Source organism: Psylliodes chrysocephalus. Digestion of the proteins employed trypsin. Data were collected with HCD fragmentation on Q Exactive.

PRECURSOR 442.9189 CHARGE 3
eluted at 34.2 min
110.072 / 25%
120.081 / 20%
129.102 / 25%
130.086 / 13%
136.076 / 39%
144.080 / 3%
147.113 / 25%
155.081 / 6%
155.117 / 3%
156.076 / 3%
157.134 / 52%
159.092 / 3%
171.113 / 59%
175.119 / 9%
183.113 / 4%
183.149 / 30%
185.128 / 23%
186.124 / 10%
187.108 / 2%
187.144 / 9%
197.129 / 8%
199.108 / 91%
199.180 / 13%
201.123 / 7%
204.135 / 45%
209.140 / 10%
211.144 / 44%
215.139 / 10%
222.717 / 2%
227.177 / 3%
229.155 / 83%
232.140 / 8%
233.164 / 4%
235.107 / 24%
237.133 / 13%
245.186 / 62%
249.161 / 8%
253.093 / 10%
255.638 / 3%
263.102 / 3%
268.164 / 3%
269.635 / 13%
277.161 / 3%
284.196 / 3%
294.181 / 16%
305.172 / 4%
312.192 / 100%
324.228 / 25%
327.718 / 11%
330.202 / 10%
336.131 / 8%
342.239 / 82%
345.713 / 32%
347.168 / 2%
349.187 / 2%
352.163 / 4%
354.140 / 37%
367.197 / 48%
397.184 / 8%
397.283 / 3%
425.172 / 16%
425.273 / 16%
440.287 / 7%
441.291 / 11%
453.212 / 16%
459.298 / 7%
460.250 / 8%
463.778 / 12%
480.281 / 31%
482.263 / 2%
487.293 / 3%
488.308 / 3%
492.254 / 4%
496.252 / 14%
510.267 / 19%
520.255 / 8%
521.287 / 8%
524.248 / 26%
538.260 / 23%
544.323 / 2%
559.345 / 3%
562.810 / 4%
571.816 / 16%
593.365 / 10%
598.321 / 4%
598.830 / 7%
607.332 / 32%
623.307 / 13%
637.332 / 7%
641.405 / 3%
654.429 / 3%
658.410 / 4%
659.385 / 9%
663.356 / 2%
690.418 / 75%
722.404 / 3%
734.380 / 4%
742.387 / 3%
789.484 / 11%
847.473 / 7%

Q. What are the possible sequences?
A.
#1 LATDHVPILYGK (near certain)

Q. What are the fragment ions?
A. 110.072 -> immonium H, 129.102 -> y1-H2O, 130.086 -> y1-NH3, 136.076 -> immonium Y, 147.113 -> y1, 157.134 -> a2, 185.128 -> b2, 186.124 -> y2-H2O, 187.108 -> y2-NH3, 204.135 -> y2, 268.164 -> b3-H2O, 269.635 -> b5 2+, 324.228 -> int PIL, 336.131 -> int TDH-H2O, 345.713 -> y6 2+, 349.187 -> y3-H2O, 352.163 -> int DHV, 354.140 -> int TDH, 367.197 -> y3, 453.212 -> int TDHV, 463.778 -> y8 2+, 480.281 -> y4, 487.293 -> int PILY, 510.267 -> a5, 520.255 -> b5-H2O, 521.287 -> y9 2+, 538.260 -> b5, 562.810 -> y10-H2O 2+, 571.816 -> y10 2+, 593.365 -> y5, 598.321 -> y11-H2O 2+, 607.332 -> y11 2+, 637.332 -> b6, 690.418 -> y6, 734.380 -> b7, 789.484 -> y7, 847.473 -> b8

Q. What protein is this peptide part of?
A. glutamine--fructose-6-phosphate transaminase (isomerizing) (PSYICH_LOCUS6960, A0A9P0CR96), residues 207 to 218.

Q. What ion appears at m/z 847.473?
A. You are looking at b8 at m/z 847.473, which corresponds to the first 8 residues (LATDHVPI), charge 1+.